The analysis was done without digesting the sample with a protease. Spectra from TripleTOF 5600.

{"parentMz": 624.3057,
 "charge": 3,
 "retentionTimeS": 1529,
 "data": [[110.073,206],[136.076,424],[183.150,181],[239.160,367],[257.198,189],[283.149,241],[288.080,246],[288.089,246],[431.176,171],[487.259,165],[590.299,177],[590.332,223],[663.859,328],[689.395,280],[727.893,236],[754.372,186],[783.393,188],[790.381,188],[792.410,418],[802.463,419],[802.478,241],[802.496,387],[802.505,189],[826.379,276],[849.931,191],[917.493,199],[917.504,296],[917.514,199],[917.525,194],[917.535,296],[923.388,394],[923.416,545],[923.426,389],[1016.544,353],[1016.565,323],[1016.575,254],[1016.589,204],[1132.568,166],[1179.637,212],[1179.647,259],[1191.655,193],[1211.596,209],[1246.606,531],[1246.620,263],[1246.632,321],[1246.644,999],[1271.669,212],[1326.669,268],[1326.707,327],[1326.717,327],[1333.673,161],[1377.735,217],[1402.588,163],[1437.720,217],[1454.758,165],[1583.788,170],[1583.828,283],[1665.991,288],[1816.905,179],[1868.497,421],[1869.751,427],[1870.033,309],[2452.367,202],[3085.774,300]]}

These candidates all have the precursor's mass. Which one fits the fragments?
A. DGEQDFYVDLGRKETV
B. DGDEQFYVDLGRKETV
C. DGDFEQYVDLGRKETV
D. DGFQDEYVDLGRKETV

B

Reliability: strong
Annotated peaks: 689.395 y6, 802.478 y7, 917.504 y8, 1016.575 y9, 1179.637 y10, 590.332 y10^2, 1326.707 y11, 663.859 y11^2, 1454.758 y12, 727.893 y12^2, 1583.788 y13, 792.410 y13^2, 849.931 y14^2, 288.080 b3, 1437.720 y12-17, 783.393 y13-18^2, 136.076 Y immonium